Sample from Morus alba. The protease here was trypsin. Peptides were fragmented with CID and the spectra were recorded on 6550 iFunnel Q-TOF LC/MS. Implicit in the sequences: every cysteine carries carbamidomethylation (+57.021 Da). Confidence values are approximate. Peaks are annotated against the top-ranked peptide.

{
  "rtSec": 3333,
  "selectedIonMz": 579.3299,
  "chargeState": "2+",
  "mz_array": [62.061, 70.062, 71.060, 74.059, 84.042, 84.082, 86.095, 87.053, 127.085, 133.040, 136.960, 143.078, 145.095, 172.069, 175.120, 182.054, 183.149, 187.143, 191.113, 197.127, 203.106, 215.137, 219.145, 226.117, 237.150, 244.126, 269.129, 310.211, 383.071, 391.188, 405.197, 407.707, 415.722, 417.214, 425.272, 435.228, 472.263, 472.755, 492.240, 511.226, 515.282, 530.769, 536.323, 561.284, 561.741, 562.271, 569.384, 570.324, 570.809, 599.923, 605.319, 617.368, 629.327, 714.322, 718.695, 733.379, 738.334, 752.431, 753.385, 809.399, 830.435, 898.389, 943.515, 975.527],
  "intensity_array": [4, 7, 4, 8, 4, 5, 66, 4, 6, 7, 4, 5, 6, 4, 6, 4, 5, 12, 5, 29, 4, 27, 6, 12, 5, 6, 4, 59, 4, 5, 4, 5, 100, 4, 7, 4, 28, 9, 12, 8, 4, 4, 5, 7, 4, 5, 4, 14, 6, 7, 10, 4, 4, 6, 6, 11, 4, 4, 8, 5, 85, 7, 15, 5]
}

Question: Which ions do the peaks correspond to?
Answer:
- y1 +R, 175.12
- y3 +SE, 391.19
- y4 +T, 492.24
- y5 +L, 605.32
- y6 +Q, 733.38
- y7 +P, 830.44
- y7++, 415.72
- y8 +L, 943.52
- y8++, 472.26
- b2 +LT, 215.14
- b4 +LP, 425.27
- b2-H2O, 197.13
- b3-H2O, 310.21
- a2, 187.14
- prec-H2O++, 570.32
- prec-NH3++, 570.81
- int. PQ, 226.12
- immonium P, 70.06
- immonium T, 74.06
- immonium L/I, 86.10

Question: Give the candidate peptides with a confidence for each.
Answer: LTLPQLTSER
Estimated probability: 99%
Not ruled out: none found

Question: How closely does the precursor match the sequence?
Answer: The calculated m/z equals 579.3299; accordingly, the error equals +0.1 ppm.

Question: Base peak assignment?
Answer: The peak at m/z 415.722 is y7++: the last 7 residues (PQLTSER), charge 2+.

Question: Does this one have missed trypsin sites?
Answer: No.